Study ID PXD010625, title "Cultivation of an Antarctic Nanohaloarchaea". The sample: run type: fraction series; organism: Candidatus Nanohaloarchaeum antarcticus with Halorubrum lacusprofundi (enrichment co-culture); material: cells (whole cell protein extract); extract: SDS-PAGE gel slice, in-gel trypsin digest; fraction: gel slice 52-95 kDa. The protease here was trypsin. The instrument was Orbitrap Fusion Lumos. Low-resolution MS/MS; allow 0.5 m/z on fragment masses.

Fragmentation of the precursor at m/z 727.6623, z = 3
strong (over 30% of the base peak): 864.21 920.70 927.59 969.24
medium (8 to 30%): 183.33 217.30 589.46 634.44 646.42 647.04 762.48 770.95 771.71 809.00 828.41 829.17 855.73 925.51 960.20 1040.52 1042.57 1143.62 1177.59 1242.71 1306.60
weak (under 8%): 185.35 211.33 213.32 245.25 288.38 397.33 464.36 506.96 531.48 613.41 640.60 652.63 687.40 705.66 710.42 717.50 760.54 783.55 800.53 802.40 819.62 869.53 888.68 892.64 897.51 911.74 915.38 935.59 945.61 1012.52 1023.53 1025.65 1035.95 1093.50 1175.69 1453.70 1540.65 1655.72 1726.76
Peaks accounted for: y2 (288.38), y5 (634.44), y6 (762.48), y7 (925.51), y8 (1040.52), y9 (1177.59), y9²⁺ (589.46), y10 (1306.60), y11 (1453.70), y12 (1540.65), y12²⁺ (770.95), y13 (1655.72), y13²⁺ (828.41), y14 (1726.76), y14²⁺ (864.21), y15²⁺ (920.70), y16²⁺ (969.24), y16³⁺ (646.42), y17²⁺ (1025.65), b2 (245.25), y8-NH3 (1023.53), y16-H2O²⁺ (960.20), a2 (217.30), a6 (613.41)
Match: MLPIADSFEHDYQGC[Carbamidomethyl]EIR [99%]
Modified residues: carbamidomethylation on C15 | Elemental formula: C94H141N25O31S2 | Monoisotopic mass: 2179.9667 Da | Order not fixed by the main ion series: G14-E16, I17-R18